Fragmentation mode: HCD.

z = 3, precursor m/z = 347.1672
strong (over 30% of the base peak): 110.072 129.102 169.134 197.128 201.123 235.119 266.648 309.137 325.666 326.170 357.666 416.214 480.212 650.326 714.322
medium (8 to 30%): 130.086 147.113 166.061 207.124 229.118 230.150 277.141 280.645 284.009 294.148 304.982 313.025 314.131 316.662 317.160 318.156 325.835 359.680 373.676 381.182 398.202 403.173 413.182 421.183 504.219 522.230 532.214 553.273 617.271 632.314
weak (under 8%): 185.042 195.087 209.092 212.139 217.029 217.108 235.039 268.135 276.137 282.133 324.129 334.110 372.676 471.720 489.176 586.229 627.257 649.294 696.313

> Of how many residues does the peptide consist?
Residues: 9.

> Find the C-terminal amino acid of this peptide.
K = lysine.

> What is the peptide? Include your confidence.
* PVEPHGEM(ox)K (99%)

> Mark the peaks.
immonium H 110.07; y1-H2O 129.10; y1-NH3 130.09; y1 147.11; a2 169.13; HG internal 195.09; b2 197.13; VE-CO internal 201.12; PH-CO internal 207.12; VE internal 229.12; y2-CH4SO 230.15; PH internal 235.12; y2-H2O 276.14; y5-CH4SO²⁺ 277.14; b5²⁺ 280.65; y2 294.15; y5²⁺ 309.14; HGE internal 324.13; y6-CH4SO²⁺ 325.67; parent-CH4SO³⁺ 325.84; b3 326.17; y6²⁺ 357.67; b7²⁺ 373.68; y7-H2O²⁺ 413.18; y4-CH4SO 416.21; EPHG internal 421.18; y8²⁺ 471.72; y4 480.21; y5-CH4SO 553.27; y5 617.27; y6-CH4SO 650.33; y6-H2O 696.31; y6 714.32